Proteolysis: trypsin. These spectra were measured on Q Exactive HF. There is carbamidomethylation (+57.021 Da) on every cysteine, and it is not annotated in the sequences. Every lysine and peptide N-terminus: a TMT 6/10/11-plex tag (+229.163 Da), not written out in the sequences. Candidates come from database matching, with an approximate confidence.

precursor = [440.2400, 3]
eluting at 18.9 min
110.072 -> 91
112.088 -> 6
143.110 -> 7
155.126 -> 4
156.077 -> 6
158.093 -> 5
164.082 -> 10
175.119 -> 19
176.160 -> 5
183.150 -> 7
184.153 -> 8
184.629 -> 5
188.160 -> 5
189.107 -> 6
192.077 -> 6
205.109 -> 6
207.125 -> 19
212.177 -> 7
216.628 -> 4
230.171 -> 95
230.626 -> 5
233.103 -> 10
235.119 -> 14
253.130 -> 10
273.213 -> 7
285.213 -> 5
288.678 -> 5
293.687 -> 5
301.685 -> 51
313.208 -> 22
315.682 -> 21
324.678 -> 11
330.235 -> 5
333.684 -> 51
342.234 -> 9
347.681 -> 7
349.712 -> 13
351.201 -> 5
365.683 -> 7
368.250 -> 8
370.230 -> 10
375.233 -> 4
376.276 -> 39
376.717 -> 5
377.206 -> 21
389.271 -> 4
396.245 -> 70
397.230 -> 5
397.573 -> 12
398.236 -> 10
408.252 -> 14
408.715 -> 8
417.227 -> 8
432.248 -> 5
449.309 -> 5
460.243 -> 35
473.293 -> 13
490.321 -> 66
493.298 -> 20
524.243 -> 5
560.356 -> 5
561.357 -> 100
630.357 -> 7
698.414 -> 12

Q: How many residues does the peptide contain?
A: 7 residues.

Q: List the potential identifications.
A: M[Oxidation]M[Oxidation]PHANK (high, 99%)

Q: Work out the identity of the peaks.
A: 110.072 [immonium H]; 230.171 [intact tag]; 349.712 [y4++]; 376.276 [y1]; 377.206 [b1]; 398.236 [y5++]; 460.243 [b2-CH4SO]; 473.293 [y2-NH3]; 490.321 [y2]; 524.243 [b2]; 561.357 [y3]; 698.414 [y4]

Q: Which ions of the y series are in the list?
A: y1, y2, y3, y4 and y5.

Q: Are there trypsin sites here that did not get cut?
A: It has none.

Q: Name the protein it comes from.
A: Apolipoprotein A-IV (Apoa4, P06728), residues 113 to 119.